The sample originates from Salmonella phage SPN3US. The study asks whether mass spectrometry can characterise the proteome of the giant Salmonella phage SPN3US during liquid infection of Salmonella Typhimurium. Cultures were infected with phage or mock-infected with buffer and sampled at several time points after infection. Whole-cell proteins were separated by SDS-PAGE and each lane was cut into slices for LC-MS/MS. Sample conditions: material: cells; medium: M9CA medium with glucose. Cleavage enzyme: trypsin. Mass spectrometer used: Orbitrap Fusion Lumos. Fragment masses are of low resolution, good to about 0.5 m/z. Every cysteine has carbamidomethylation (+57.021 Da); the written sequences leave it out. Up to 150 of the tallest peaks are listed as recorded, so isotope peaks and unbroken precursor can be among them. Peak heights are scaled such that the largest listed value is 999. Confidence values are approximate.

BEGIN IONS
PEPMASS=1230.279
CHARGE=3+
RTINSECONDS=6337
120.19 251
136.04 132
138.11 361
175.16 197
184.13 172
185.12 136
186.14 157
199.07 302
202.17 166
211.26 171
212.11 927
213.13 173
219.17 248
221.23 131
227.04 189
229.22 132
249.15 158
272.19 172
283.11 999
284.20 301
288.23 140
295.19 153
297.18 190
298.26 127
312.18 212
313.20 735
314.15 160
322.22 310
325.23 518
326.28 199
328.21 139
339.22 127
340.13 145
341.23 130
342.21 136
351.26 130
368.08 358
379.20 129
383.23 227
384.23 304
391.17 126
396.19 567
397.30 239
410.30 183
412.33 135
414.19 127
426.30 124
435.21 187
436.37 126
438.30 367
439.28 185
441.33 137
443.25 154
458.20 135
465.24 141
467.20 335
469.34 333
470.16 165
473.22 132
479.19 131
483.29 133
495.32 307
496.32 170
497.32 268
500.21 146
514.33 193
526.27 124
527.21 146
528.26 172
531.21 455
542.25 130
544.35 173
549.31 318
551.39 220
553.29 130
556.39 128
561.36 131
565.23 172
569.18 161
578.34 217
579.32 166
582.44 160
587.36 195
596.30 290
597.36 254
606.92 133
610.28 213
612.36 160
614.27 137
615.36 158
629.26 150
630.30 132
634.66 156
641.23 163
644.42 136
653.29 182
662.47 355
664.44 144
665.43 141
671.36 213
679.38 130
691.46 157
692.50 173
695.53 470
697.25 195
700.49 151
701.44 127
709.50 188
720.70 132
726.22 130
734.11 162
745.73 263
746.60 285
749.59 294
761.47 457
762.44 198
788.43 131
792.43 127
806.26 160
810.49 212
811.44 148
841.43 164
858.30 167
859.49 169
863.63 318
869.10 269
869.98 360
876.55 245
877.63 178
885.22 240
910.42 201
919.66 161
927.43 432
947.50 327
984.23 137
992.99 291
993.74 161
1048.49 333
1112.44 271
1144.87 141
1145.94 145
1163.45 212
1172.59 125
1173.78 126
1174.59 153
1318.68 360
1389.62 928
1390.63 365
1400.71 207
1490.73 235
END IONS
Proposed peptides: {"AM(ox)PNTPSLVNAGM(ox)TSVTPNALVTPEDTADVLNIFR": "firm"}
Mods: oxidation on M2 and oxidation on M13
Theoretical neutral mass: 3687.8124 Da
Matched intensity: 23%
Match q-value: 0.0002
Observed mass: 3687.815 Da
Residues the ladder does not order: A1-T5, P6-V9, N10-A11, G12-T17, P18-V22, P24-D26
Peak annotations:
ion	m/z
y1	175.16
y2	322.22
y3	435.21
y4	549.31
y5	662.47
y6	761.47
y7	876.55
y8	947.50
y9	1048.49
y12	1389.62
y12++	695.53
y13	1490.73
y18++	992.99
b5	531.21
b9	927.43
b11	1112.44
y5-H2O	644.42
y7-NH3	859.49
b6-H2O	610.28
b7-H2O	697.25
b9-NH3	910.42
immonium F	120.19
y6 M+1	762.44
y12 M+1	1390.63